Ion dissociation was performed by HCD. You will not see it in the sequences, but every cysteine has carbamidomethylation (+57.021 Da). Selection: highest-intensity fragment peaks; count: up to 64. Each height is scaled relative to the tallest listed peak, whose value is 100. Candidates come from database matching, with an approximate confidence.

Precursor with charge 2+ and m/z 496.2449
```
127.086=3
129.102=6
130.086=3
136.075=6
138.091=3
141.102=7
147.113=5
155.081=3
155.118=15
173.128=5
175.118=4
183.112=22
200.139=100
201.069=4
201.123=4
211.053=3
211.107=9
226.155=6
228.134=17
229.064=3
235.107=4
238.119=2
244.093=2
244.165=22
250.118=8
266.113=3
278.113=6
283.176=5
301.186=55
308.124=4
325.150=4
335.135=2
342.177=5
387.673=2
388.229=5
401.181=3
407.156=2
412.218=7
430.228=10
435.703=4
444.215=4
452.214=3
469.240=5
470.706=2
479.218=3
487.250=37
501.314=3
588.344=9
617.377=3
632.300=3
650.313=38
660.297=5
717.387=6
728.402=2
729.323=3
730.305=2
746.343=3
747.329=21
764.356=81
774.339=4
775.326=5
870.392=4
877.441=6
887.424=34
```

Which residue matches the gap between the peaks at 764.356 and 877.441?
The separation is 113.085, consistent with leucine or isoleucine (L/I) at residue mass 113.084.

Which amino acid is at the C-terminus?
K, that is, lysine.

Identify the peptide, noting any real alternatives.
{"NLNYGEGPK": 0.99}

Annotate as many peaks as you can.
mz,ion
127.086,GP-CO internal
129.102,y1-H2O
130.086,y1-NH3
136.075,immonium Y
147.113,y1
155.081,GP internal
200.139,a2
211.107,b2-NH3
226.155,y2-H2O
228.134,b2
244.093,GEG internal
244.165,y2
250.118,NY-CO internal
278.113,NY internal
283.176,y3-H2O
301.186,y3
325.150,b3-NH3
335.135,NYG internal
342.177,b3
407.156,YGEG internal
412.218,y4-H2O
430.228,y4
469.240,y5-H2O
487.250,y5
632.300,y6-H2O
650.313,y6
746.343,y7-H2O
747.329,y7-NH3
764.356,y7
877.441,y8

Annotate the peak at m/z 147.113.
At m/z 147.113: y1, corresponding to the last residue (K), charge 1+.

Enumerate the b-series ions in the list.
b2 and b3.